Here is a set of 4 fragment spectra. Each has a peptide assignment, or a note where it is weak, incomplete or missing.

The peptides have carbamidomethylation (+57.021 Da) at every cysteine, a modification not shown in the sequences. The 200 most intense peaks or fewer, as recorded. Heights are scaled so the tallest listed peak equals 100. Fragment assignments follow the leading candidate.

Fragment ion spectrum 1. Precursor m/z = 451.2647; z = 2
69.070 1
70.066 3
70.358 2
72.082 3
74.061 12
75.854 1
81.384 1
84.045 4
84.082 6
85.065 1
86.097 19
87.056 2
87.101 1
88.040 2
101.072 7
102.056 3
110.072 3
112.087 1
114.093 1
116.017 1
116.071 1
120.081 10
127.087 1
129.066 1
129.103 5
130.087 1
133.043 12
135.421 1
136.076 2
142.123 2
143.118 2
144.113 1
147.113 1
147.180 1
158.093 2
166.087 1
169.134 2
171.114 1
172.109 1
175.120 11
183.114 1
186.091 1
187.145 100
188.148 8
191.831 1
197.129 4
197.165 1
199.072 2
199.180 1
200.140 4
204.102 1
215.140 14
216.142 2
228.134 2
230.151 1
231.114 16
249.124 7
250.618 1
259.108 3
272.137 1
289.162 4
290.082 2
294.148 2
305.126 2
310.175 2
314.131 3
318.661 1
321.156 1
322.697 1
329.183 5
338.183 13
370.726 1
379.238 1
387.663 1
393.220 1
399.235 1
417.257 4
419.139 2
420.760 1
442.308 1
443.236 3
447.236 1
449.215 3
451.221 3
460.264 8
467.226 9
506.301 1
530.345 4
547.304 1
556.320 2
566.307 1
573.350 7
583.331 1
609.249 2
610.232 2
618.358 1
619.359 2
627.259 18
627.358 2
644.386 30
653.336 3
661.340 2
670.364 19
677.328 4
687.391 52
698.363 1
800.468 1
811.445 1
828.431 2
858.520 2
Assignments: 175.12 is y(1) +R, 289.16 is y(2) +N, 460.26 is y(3) +K(carb), 573.35 is y(4) +L, 687.39 is y(5) +N, 215.14 is b(2) +TI, 329.18 is b(3) +N, 158.09 is y(1)-NH3, 272.14 is y(2)-NH3, 443.24 is y(3)-NH3, 556.32 is y(4)-NH3, 670.36 is y(5)-NH3, 197.13 is b(2)-H2O, 74.06 is a(1), 187.15 is a(2), 200.14 is internal IN-CO, 228.13 is internal IN, 399.24 is internal NLK(carb), 86.10 is L/I immonium, 87.06 is N immonium, 112.09 is R-NH3 immonium, 87.10 is L/I immonium M+1, 188.15 is a(2) M+1, 216.14 is b(2) M+1
Proposed peptides:
  TINLK(carb)NR, 90%

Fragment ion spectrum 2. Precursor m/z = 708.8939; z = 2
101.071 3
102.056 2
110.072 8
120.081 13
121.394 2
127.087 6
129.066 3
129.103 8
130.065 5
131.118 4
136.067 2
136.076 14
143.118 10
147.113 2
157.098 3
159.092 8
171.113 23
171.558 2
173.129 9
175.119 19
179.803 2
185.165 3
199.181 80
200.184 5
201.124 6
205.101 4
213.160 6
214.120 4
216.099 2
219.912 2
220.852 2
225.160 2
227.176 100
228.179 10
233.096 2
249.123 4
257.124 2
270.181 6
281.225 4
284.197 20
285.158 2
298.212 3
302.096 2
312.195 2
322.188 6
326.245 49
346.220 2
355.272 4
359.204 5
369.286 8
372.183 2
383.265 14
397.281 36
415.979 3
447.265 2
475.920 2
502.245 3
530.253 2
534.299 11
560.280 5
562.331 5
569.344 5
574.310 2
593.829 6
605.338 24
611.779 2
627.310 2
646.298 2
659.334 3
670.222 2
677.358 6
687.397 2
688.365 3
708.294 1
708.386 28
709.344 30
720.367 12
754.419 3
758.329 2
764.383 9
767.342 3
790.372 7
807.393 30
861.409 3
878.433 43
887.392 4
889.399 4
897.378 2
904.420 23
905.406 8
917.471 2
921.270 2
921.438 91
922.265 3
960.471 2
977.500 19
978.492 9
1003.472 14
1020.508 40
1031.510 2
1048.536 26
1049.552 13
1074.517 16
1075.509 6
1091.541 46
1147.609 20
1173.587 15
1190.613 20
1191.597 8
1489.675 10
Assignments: 175.12 is y(1) +R, 346.22 is y(2) +K(carb), 447.27 is y(3) +T, 534.30 is y(4) +S, 605.34 is y(5) +A, 720.37 is y(6) +D, 807.39 is y(7) +S, 921.44 is y(8) +N, 1020.51 is y(9) +V, 1091.54 is y(10) +A, 1190.61 is y(11) +V, 227.18 is b(2) +LI, 326.25 is b(3) +V, 397.28 is b(4) +A, 790.37 is y(7)-NH3, 904.42 is y(8)-NH3, 1003.47 is y(9)-NH3, 502.25 is y(9)-NH3(2+), 1074.52 is y(10)-NH3, 1173.59 is y(11)-NH3, 199.18 is a(2), 369.29 is a(4), 143.12 is internal VA-CO, 171.11 is internal VA, 185.17 is internal IV-CO, 213.16 is internal IV, 214.12 is internal VN, 270.18 is internal VAV, 284.20 is internal IVA, 285.16 is internal AVN, 383.27 is internal IVAV, 200.18 is a(2) M+1, 228.18 is b(2) M+1
Proposed peptides:
  LIVAVNSDASTK(carb)R, 90%

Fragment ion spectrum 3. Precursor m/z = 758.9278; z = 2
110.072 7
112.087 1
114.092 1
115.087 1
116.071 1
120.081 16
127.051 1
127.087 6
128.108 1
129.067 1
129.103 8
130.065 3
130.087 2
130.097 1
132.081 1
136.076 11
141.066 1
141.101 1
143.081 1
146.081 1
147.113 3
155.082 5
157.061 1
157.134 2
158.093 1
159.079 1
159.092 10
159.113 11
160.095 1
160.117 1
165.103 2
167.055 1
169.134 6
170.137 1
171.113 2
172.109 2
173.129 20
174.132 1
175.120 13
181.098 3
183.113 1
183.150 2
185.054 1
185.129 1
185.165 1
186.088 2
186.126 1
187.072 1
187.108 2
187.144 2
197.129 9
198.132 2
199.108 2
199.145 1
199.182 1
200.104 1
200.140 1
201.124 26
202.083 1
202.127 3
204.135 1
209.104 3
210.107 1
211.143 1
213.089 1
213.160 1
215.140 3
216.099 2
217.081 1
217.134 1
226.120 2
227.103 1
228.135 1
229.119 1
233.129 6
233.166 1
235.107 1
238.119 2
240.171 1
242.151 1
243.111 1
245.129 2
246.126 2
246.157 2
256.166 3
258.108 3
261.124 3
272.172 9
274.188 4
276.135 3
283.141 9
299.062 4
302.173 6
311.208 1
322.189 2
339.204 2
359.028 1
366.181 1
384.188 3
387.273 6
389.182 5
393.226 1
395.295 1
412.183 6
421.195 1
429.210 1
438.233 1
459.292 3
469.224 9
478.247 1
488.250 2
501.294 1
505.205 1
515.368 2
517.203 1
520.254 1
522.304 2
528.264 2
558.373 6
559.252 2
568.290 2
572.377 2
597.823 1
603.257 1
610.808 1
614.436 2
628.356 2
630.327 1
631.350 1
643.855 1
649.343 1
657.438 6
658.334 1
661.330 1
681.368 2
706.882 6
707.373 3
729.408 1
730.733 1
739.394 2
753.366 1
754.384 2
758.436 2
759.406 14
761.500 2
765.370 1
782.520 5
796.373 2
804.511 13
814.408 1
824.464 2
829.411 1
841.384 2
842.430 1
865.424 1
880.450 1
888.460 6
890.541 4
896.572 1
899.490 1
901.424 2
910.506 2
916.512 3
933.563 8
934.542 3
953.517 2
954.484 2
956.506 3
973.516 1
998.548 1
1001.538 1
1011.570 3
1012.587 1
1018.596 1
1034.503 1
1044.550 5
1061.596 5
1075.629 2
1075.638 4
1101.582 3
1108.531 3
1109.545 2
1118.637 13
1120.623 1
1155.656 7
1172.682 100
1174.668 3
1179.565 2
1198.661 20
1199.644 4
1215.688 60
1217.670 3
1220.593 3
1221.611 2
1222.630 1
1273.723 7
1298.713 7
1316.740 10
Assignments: 175.12 is y(1) +R, 274.19 is y(2) +V, 387.27 is y(3) +I, 558.37 is y(4) +K(carb), 657.44 is y(5) +V, 804.51 is y(6) +F, 933.56 is y(7) +E, 1118.64 is y(9) +GQ, 1215.69 is y(10) +P, 1316.74 is y(11) +T, 201.12 is b(2) +SL, 302.17 is b(3) +T, 158.09 is y(1)-NH3, 522.30 is y(8)-H2O(2+), 1198.66 is y(10)-NH3, 183.11 is b(2)-H2O, 438.23 is b(5)-H2O, 173.13 is a(2), 283.14 is internal PGQ, 384.19 is internal TPGQ, 412.18 is internal PGQE, 559.25 is internal PGQEF, 112.09 is R-NH3 immonium, 120.08 is F immonium, 174.13 is a(2) M+1, 202.13 is b(2) M+1
Proposed peptides:
  SLTPGQEFVK(carb)IVR, 90%

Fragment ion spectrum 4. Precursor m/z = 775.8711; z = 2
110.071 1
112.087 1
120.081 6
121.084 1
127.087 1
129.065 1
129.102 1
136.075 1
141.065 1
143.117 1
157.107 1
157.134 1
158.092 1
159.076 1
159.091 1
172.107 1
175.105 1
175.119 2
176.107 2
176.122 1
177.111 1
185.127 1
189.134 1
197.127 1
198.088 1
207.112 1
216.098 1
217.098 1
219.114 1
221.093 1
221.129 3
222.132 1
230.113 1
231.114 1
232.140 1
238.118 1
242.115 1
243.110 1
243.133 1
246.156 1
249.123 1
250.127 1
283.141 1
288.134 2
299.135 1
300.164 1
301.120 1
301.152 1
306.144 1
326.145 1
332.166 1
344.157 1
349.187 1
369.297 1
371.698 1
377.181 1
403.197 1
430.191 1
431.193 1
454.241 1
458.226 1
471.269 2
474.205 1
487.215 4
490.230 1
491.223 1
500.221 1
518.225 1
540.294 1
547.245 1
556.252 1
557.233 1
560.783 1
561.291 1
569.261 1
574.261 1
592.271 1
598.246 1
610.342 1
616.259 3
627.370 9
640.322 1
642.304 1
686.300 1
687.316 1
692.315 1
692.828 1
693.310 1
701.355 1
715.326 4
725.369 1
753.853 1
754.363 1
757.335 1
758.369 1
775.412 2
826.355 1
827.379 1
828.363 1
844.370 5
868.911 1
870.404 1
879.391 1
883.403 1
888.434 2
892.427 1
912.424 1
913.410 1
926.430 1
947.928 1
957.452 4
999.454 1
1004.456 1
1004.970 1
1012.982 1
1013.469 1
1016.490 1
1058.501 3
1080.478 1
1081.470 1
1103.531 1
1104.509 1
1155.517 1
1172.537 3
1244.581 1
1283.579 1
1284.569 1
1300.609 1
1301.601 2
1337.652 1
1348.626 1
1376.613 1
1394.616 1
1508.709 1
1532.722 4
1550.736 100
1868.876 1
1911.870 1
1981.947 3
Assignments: none made
Proposed peptides: none found

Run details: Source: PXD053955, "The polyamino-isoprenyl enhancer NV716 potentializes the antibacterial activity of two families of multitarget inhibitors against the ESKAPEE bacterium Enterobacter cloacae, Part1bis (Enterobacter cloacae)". The sample was sourced from Enterobacter cloacae. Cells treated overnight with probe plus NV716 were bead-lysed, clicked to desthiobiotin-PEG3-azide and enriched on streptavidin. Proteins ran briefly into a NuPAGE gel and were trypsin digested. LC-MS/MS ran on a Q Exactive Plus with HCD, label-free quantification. Digestion: trypsin. The measurements were made on Q Exactive Plus. The software merged each recognised isotope cluster into one peak at charge 1.